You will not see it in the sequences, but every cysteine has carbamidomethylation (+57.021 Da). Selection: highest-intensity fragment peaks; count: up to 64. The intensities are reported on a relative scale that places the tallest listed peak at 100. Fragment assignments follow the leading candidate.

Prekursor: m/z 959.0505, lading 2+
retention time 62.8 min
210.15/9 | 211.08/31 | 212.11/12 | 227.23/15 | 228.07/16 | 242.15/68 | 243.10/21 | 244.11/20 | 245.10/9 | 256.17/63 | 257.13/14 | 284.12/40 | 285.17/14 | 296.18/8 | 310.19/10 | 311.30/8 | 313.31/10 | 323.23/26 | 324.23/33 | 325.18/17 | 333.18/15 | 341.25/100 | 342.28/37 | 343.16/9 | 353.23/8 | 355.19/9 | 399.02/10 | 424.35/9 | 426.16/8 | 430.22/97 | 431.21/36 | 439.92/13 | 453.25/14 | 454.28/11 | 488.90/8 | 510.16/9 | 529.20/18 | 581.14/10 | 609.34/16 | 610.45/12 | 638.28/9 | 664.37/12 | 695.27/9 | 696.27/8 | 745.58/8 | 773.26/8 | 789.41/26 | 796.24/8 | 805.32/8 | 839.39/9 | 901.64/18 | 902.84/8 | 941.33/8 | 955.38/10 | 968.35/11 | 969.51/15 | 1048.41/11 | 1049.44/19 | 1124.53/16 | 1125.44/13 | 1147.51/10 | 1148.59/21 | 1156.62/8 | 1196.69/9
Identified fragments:
333.18,y(2) +WK
430.22,y(3) +P
529.20,y(4) +V
805.32,y(6) +EF
968.35,y(7) +Y
1124.53,y(9) +GV
242.15,b(2) +LK
341.25,b(3) +V
664.37,b(6) +PII
426.16,b(8)^2+ +EG
323.23,b(3)-H2O
324.23,b(3)-NH3
313.31,a(3)
431.21,y(3) iso1
1125.44,y(9) iso1
Plausible peptides:
#1 LKVPIIEGVYEFVPWK | confident, 99%
Elemental formula: C96H145N19O22 | Calculated monoisotopic mass: 1916.0812 Da | Intensity explained: 40% | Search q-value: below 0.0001 | Protein match: SPbeta prophage-derived uncharacterized protein YopA (yopA, O31937) | Position in protein: 419-434 | Species: Bacillus subtilis | Measured neutral mass: 1916.086 Da | Residues whose order the peaks leave open: L1-K2, P4-I6, E11-F12, W15-K16

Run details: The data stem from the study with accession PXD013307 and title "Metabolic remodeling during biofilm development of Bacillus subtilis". The sample was sourced from Bacillus subtilis subsp. subtilis NCIB 3610 = ATCC 6051 = DSM 10. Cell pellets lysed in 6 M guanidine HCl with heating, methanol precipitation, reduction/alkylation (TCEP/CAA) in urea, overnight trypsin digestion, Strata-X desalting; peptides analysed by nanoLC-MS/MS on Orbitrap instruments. Conditions of this sample: strain: NCIB 3610; material: pellicle biofilm cells; time: 28 h. The enzyme used for digestion was trypsin. Spectra were acquired by HCD fragmentation. Expect fragment mass errors of up to 0.5 m/z.